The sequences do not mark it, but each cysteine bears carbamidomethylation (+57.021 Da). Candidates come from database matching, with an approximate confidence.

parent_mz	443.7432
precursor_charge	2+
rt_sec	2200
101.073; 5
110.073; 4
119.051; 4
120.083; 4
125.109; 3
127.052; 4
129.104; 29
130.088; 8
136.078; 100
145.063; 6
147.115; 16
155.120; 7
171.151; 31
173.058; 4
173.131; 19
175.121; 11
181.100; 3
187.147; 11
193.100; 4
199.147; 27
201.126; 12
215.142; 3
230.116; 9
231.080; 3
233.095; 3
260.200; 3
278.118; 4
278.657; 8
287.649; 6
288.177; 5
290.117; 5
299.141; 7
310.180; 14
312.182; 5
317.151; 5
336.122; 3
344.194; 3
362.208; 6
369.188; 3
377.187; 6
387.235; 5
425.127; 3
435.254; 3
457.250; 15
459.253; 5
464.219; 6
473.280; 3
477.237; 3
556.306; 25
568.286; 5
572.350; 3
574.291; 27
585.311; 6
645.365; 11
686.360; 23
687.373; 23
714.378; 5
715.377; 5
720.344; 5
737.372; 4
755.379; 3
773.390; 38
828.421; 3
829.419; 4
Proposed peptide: LSTQFYK (high, 99%)
PTMs: none; Chemical formula: C42H63N9O12; Precursor mass error: +13.8 ppm; Share of listed intensity explained: 51%; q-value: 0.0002; Neutral mass: 885.472 Da; Order not fixed by the main ion series: none
Fragment assignments: 147.115 = y1+, 310.180 = y2+, 457.250 = y3+, 585.311 = y4+, 686.360 = y5+, 773.390 = y6+, 201.126 = b2+, 129.104 = y1-H2O+, 130.088 = y1-NH3+, 568.286 = y4-NH3+, 755.379 = y6-H2O+, 173.131 = a2+, 230.116 = int. TQ, 299.141 = int. STQ-H2O, 317.151 = int. STQ, 377.187 = int. TQF, 464.219 = int. STQF, 101.073 = Q immonium, 120.083 = F immonium, 136.078 = Y immonium
Likely interfering peptide: DGYYNGTPFHR [z=3] - 173.058 = b2+, 175.121 = y1+, 312.182 = y2+, 336.122 = b3+, 459.253 = y3+, 556.306 = y4+, 714.378 = y6+, 828.421 = y7+

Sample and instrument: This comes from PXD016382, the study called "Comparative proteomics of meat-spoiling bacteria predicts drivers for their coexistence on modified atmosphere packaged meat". Proteins were subjected to digestion with trypsin. The spectra come from Q Exactive HF-X, and fragmentation was by HCD.